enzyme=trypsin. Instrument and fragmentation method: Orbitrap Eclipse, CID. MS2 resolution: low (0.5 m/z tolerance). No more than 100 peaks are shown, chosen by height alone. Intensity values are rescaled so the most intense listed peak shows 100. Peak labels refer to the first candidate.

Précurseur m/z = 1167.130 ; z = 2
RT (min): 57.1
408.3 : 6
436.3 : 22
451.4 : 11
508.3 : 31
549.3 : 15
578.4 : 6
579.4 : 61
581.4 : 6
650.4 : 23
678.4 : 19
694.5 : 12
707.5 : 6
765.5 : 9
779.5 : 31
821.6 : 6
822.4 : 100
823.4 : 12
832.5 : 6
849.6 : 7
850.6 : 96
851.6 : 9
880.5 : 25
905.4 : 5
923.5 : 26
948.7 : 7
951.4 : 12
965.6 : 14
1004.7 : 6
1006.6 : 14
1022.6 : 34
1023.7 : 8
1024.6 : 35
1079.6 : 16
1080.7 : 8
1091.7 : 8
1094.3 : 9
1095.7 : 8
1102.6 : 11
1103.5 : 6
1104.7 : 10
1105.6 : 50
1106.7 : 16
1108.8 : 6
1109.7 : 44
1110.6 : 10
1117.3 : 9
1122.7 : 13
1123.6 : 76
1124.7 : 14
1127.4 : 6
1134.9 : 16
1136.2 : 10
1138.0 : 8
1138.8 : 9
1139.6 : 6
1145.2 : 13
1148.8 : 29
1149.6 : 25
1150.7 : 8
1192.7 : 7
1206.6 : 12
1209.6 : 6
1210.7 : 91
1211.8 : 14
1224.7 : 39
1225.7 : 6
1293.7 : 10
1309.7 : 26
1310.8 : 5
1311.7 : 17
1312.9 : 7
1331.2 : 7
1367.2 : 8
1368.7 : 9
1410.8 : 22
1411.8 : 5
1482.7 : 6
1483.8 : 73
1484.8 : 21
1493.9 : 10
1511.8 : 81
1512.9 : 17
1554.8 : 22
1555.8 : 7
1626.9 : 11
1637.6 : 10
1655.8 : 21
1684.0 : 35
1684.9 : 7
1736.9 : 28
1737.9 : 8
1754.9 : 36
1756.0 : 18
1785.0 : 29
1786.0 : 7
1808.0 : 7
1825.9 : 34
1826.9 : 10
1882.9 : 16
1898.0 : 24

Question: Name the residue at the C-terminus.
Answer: K = lysine.

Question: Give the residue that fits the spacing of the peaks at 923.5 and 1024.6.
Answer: gap=101.1; residue=threonine (T); residue mass=101.0

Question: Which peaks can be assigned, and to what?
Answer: 451.4 (y1 +K(+304.21)) | 508.3 (y2 +G) | 579.4 (y3 +A) | 678.4 (y4 +V) | 779.5 (y5 +T) | 850.6 (y6 +A) | 965.6 (y7 +D) | 1022.6 (y8 +G) | 1109.7 (y9 +S) | 1210.7 (y10 +T) | 1309.7 (y11 +V) | 1410.8 (y12 +T) | 1511.8 (y13 +T) | 1626.9 (y14 +D) | 1684.0 (y15 +G) | 1785.0 (y16 +T) | 1898.0 (y17 +L) | 436.3 (b1 +(+304.21)-M) | 549.3 (b2 +L) | 650.4 (b3 +T) | 707.5 (b4 +G) | 822.4 (b5 +D) | 923.5 (b6 +T) | 1024.6 (b7 +T) | 1123.6 (b8 +V) | 1224.7 (b9 +T) | 1311.7 (b10 +S) | 1368.7 (b11 +G) | 1483.8 (b12 +D) | 1554.8 (b13 +A) | 1655.8 (b14 +T) | 1754.9 (b15 +V) | 1825.9 (b16 +A) | 1882.9 (b17 +G) | 832.5 (y6-H2O) | 1004.7 (y8-H2O) | 1091.7 (y9-H2O) | 1192.7 (y10-H2O) | 1493.9 (y13-H2O) | 905.4 (b6-H2O) | 1006.6 (b7-H2O) | 1105.6 (b8-H2O) | 1206.6 (b9-H2O) | 1293.7 (b10-H2O) | 1736.9 (b15-H2O) | 1808.0 (b16-H2O) | 408.3 (a1) | 1095.7 (a8) | 823.4 (b5 M+1) | 851.6 (y6 M+1) | 1023.7 (y8 M+1) | 1106.7 (b8-H2O M+1) | 1110.6 (y9 M+1) | 1124.7 (b8 M+1) | 1211.8 (y10 M+1) | 1225.7 (b9 M+1) | 1310.8 (y11 M+1) | 1312.9 (b10 M+1) | 1411.8 (y12 M+1) | 1484.8 (b12 M+1) | 1512.9 (y13 M+1) | 1555.8 (b13 M+1) | 1684.9 (y15 M+1) | 1737.9 (b15-H2O M+1) | 1756.0 (b15 M+1) | 1786.0 (y16 M+1) | 1826.9 (b16 M+1)

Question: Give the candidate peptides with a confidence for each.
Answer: (+304.21)-MLTGDTTVTSGDATVAGK(+304.21) (confident)

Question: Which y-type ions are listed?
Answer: y1, y2, y3, y4, y5, y6, y7, y8, y9, y10, y11, y12, y13, y14, y15, y16 and y17.

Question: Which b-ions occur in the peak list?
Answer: b1, b2, b3, b4, b5, b6, b7, b8, b9, b10, b11, b12, b13, b14, b15, b16 and b17.